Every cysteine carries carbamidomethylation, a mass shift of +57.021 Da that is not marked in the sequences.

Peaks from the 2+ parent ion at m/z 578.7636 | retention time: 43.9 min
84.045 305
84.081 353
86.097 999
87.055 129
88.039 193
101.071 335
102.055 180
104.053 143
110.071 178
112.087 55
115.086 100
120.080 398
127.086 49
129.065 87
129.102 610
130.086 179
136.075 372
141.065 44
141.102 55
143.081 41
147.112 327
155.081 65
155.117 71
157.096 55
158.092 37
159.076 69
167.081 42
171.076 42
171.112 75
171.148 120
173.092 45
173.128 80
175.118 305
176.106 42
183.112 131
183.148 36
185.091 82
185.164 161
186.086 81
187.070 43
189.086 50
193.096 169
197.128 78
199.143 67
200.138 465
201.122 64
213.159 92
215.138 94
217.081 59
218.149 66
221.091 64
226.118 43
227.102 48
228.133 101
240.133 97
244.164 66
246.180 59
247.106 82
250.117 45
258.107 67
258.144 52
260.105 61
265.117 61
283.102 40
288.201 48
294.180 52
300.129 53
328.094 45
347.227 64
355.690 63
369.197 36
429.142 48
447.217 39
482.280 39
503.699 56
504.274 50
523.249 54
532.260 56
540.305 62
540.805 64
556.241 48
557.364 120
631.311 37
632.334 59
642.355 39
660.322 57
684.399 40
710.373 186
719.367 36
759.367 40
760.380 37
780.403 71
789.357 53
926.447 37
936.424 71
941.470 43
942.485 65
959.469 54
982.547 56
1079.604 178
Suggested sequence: GYFEQYGHR - 99%
Protein match: GDP-L-fucose synthase (GFUS, A0A671UV42)
Position in protein: 231-239
Organism: Sparus aurata
Order not shown by the fragments: G1-Y2, G7-H8
Interpreted peaks: 84.045 = Imm-E-18, 101.071 = Imm-Q, 102.055 = Imm-E, 110.071 = Imm-H, 112.087 = Imm-R-17, 120.080 = Imm-F, 136.075 = Imm-Y, 158.092 = y1-17, 175.118 = y1, 193.096 = a2, 221.091 = b2, 369.197 = y3, 532.260 = y4, 660.322 = y5, 789.357 = y6, 936.424 = y7

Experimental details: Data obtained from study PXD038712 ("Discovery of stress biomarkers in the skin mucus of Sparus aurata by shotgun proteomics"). Sample from Sparus aurata. Enzymatic digestion was performed using trypsin. MS used: Q Exactive.